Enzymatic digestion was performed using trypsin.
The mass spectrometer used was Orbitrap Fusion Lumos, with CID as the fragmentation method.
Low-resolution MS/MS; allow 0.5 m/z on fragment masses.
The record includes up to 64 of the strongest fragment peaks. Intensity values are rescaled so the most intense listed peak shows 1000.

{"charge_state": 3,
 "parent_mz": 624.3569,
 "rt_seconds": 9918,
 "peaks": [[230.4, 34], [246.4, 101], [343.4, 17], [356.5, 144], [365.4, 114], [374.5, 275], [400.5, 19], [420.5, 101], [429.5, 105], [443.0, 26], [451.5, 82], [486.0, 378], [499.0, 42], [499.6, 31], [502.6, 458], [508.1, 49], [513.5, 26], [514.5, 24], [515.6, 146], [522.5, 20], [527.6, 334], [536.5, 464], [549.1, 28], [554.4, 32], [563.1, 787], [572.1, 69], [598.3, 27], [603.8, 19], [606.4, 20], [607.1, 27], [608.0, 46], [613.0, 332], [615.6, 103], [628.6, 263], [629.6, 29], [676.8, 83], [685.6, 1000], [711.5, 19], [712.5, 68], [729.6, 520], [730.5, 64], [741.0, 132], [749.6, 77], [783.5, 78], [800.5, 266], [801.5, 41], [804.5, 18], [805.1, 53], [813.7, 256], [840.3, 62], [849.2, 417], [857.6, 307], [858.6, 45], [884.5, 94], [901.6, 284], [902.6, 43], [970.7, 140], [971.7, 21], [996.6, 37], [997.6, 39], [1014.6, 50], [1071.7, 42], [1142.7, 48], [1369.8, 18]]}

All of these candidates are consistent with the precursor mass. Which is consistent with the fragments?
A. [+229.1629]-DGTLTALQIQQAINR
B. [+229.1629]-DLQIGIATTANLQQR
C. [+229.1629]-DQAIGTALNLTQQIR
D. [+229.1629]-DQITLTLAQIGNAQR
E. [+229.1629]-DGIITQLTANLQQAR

E.

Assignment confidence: 0.99
Fragment matches: [(685.6, "b(11)²⁺"), (563.1, "b(9)-H2O²⁺ or y(10)-H2O²⁺"), (729.6, "y(6) or b(5)"), (536.5, "b(8)²⁺"), (502.6, "y(4)"), (849.2, "b(14)²⁺"), (486.0, "b(7)²⁺"), (527.6, "b(8)-H2O²⁺"), (857.6, "b(6)"), (901.6, "y(8)"), (374.5, "y(3)"), (800.5, "y(7)"), (628.6, "b(4)"), (813.7, "b(13)²⁺"), (515.6, "b(3)"), (970.7, "b(7)"), (365.4, "y(6)²⁺ or b(5)²⁺"), (429.5, "b(6)²⁺"), (615.6, "y(5)"), (246.4, "y(2)"), (884.5, "y(8)-NH3"), (676.8, "b(11)-H2O²⁺"), (451.5, "y(8)²⁺"), (783.5, "y(7)-NH3"), (749.6, "b(12)²⁺"), (840.3, "b(14)-H2O²⁺"), (1014.6, "y(9)"), (508.1, "y(9)²⁺"), (858.6, "b(6) isotope"), (902.6, "y(8) isotope"), (499.0, "y(9)-H2O²⁺"), (1071.7, "b(8)"), (801.5, "y(7) isotope"), (629.6, "b(4) isotope"), (971.7, "b(7) isotope")]